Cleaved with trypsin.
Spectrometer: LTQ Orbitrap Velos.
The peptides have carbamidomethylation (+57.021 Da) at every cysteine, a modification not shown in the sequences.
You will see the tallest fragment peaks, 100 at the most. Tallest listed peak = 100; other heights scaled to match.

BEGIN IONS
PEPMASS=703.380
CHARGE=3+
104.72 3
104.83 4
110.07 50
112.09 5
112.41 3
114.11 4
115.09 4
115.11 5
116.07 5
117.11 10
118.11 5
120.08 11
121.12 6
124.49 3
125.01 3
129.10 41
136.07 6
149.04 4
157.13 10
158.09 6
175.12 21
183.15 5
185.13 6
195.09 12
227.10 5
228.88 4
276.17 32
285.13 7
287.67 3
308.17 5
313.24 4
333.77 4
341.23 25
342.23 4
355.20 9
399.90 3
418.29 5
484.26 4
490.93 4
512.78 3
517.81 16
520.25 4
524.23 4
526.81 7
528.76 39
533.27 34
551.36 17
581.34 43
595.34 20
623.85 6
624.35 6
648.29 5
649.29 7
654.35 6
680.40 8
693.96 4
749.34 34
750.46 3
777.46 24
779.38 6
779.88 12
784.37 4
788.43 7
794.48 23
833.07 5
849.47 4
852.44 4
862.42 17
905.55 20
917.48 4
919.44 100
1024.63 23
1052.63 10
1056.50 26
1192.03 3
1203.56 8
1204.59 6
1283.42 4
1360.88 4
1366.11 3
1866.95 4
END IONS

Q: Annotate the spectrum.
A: 175.12: y1 +R; 276.17: y2 +T; 533.27: y4 +QE; 648.29: y5 +D; 749.34: y6 +T; 862.42: y7 +L; 919.44: y8 +G; 1056.50: y9 +H; 528.76: y9++; 1203.56: y10 +F; 779.38: y13++ +PEK; 185.13: b2 +AL; 341.23: b3 +R; 551.36: b5 +PL; 777.46: b7 +PE; 905.55: b8 +K; 1052.63: b9 +F; 526.81: b9++; 595.34: b10++ +H; 623.85: b11++ +G; 680.40: b12++ +L; 788.43: b14++ +TD; 158.09: y1-NH3; 520.25: y9-NH3++; 517.81: b9-H2O++; 157.13: a2; 313.24: a3; 1024.63: a9; 195.09: int HG; 227.10: int PE; 285.13: int FH; 308.17: int HGL; 355.20: int PEK; 110.07: immonium H; 112.09: immonium R-NH3; 120.08: immonium F; 624.35: b11++ isotope

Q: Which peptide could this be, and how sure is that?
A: ALRPLPEKFHGLTDQETR, firm, 99%

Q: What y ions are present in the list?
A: y1, y2, y4, y5, y6, y7, y8, y9, y10 and y13.

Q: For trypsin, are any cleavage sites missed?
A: It contains 1, located after K8.

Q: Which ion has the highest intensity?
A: m/z: 919.44 | Ion: y8 | Description: the last 8 residues (GLTDQETR), charge 1+